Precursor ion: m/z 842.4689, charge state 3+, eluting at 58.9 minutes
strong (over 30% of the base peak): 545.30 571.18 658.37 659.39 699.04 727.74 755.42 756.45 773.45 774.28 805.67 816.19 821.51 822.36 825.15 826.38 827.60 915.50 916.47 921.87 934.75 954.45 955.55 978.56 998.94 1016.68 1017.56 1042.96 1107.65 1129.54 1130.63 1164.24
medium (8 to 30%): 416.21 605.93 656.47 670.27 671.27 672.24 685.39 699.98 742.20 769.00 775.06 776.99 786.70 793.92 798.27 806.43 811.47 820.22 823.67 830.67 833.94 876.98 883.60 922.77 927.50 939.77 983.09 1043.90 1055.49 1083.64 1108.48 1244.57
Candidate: AQLEEIAKAKQADLTAADLEAAVR
Conf.: secure, 99%
Calculated monoisotopic mass: 2524.3497 Da
Error: +13.9 ppm
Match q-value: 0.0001
Assigned peaks: [(915.50, "y9"), (773.45, "y7"), (1016.68, "y10"), (699.04, "b13 2+"), (658.37, "y6"), (755.42, "b7 or b14 2+"), (1129.54, "y11"), (1017.56, "y10 isotope"), (921.87, "y18 2+"), (774.28, "y7 isotope"), (659.39, "y6 isotope"), (1042.96, "y20 2+"), (1130.63, "y11 isotope"), (934.75, "b18 2+"), (545.30, "y5"), (954.45, "b9"), (1244.57, "y12"), (883.60, "b8"), (1055.49, "b20 2+"), (605.93, "b11 2+"), (416.21, "y4"), (786.70, "y15 2+"), (876.98, "b17 2+ or y17-H2O 2+")]

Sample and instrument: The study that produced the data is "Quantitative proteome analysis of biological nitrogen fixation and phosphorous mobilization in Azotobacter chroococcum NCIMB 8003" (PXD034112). Recorded for this sample: organism: Azotobacter chroococcum; strain: NCIMB 8003; material: cells. The protease here was trypsin. Peptides were fragmented with CID and the spectra were recorded on Orbitrap Fusion. Low-resolution MS/MS; allow 0.5 m/z on fragment masses.